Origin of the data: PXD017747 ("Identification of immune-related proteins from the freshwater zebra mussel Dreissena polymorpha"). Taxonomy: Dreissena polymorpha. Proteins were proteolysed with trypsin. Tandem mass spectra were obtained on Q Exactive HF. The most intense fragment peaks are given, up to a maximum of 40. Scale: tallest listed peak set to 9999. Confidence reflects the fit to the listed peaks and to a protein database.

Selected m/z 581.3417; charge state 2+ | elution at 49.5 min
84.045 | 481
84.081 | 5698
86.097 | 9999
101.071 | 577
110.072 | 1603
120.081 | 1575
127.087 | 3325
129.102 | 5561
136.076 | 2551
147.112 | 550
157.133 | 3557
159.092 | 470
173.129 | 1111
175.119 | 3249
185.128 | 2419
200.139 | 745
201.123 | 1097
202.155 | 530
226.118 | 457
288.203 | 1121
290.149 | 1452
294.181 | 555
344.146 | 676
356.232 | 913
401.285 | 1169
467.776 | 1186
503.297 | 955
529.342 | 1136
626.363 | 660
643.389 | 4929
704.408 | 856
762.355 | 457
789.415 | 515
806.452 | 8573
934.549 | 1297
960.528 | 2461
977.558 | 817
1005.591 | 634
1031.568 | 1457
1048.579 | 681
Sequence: LAK[Carbamyl]YNQILR (prob. 55%); [Carbamyl]-LAKYNQILR (prob. 35%)
Same sequence; the site is what is uncertain.
Protein: Enolase (DPMN_159151, A0A9D4IQG2)
Location: 405-413
Observed mass: 1160.669 Da
Matched peaks (first sequence): imm Q-NH3 84.045, imm L/I 86.097, imm Q 101.071, imm Y 136.076, a2 157.133, y1 175.119, b2 185.128, y2 288.203, b3 356.232, y3 401.285, y4 529.342, y5-NH3 626.363, y5 643.389, y6-NH3 789.415, y6 806.452, y7-NH3 960.528, y7 977.558, y8-NH3 1031.568, y8 1048.579